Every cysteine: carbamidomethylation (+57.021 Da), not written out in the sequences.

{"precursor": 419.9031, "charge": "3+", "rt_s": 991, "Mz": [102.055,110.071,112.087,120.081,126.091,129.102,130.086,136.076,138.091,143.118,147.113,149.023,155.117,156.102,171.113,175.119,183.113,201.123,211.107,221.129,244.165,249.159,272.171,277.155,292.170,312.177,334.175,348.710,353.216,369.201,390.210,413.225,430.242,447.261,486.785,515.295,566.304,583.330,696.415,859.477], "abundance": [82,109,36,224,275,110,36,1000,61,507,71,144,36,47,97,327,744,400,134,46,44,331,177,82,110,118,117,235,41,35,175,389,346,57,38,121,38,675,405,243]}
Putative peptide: EVGLYLK(ac)THR [99%]
Calculated mass: 1256.6877 Da | Error: -0.2 ppm | Backbone bonds with an ion: 8 of 9 | Source protein: Esterase (SCO7057, Q9FC27) | Location: 230-239 | Taxon: Streptomyces coelicolor | Neutral mass: 1256.687 Da
Explained peaks: 175.119 is y1, 312.177 is y2, 413.225 is y3, 583.330 is y4, 292.170 is y4^2, 696.415 is y5, 348.710 is y5^2, 859.477 is y6, 430.242 is y6^2, 486.785 is y7^2, 515.295 is y8^2, 566.304 is y4-17, 211.107 is b2-18, 102.055 is a1, 201.123 is a2, 171.113 is internal GL, 249.159 is internal LY-28, 277.155 is internal LY, 334.175 is internal GLY, 447.261 is internal YLK(ac), 110.071 is immonium H, 112.087 is immonium R-17, 126.091 is immonium K(ac)-17, 136.076 is immonium Y, 143.118 is immonium K(ac)

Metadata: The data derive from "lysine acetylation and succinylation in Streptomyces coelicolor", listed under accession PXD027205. The sample under study is from Streptomyces coelicolor. Recorded for this sample: strain: M145; material: mycelium cells; medium: TSB with 50 mM glucose; time: log phase, 2 days. The peptides result from digestion with trypsin. How were the spectra acquired? On Q Exactive HF-X, using HCD.